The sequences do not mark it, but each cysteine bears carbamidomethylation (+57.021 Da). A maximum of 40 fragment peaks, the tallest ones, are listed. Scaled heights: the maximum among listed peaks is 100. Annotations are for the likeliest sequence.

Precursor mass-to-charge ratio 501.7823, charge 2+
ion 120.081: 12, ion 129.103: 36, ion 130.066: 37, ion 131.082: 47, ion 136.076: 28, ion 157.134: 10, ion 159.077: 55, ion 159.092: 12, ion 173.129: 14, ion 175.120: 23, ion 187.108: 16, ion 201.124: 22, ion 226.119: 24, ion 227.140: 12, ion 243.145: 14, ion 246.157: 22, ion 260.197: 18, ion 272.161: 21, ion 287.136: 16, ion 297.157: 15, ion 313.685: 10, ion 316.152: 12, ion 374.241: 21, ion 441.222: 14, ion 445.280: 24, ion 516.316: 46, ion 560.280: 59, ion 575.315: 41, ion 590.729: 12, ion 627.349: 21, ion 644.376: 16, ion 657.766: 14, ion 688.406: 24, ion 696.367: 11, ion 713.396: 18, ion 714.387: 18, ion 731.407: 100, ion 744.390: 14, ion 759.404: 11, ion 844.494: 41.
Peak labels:
260.20 → y2
374.24 → y3
445.28 → y4
516.32 → y5
644.38 → y6
731.41 → y7
844.49 → y8
159.08 → b2
272.16 → b3
627.35 → y6-NH3
713.40 → y7-H2O
714.39 → y7-NH3
131.08 → a2
173.13 → LS-CO internal
201.12 → LS internal
243.15 → NK internal
287.14 → SQA internal
Matches:
1. SALSQAANKL (0.99)
Modified residues: none | Theoretical neutral mass: 1001.5506 Da | Precursor mass error: -0.5 ppm | Share of listed intensity explained: 52% | Backbone bonds with an ion: 7 of 9 | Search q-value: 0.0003

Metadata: The peptides come from proteins digested with trypsin. Acquired on Q Exactive with HCD.